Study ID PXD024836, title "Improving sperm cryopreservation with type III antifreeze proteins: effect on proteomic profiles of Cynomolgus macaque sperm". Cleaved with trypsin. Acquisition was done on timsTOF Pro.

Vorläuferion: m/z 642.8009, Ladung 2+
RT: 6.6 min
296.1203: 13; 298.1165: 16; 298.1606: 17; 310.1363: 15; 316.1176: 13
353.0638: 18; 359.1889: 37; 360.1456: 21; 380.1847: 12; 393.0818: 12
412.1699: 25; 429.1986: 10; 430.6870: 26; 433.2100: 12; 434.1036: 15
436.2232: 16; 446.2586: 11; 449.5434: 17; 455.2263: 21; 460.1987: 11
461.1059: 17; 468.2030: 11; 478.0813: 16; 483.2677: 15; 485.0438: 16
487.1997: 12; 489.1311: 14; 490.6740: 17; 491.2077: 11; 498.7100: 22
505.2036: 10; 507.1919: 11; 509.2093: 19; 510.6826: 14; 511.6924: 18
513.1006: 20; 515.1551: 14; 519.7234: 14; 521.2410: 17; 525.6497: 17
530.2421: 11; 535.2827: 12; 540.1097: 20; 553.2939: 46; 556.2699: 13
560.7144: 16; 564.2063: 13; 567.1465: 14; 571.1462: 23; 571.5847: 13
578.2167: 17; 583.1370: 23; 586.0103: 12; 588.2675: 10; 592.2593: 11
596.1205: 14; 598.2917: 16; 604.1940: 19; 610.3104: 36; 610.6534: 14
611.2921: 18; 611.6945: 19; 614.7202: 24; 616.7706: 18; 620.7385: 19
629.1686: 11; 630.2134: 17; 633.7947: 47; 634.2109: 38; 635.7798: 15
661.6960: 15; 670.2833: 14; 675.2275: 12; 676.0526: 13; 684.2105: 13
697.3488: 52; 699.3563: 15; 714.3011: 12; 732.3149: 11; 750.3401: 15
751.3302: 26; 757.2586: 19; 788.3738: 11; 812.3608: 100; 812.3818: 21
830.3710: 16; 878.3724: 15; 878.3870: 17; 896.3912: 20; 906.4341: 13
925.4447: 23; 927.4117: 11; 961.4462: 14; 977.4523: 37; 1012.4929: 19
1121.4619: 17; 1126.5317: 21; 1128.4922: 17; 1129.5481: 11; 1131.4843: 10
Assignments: [(697.3488, "y7"), (633.7947, "precursor-H2O²⁺"), (553.2939, "y5"), (359.1889, "y3"), (610.3104, "y6"), (925.4447, "y9"), (812.3818, "y8"), (1126.5317, "y12"), (360.1456, "b5"), (455.2263, "b6-H2O"), (1012.4929, "y10"), (310.1363, "internal PPD"), (535.2827, "y5-H2O"), (714.3011, "b9-H2O"), (732.3149, "b9"), (588.2675, "b7")]
ID: GTGGSIDSGPPPDK
Confidence: firm, 99%
Other contenders: -
Modified residues: none; Calculated monoisotopic mass: 1283.5994 Da; Precursor mass error: -9.4 ppm; Explained intensity: 22%; Bonds covered: 8 of 13; Residues whose order the peaks leave open: G1-T2, P12-K14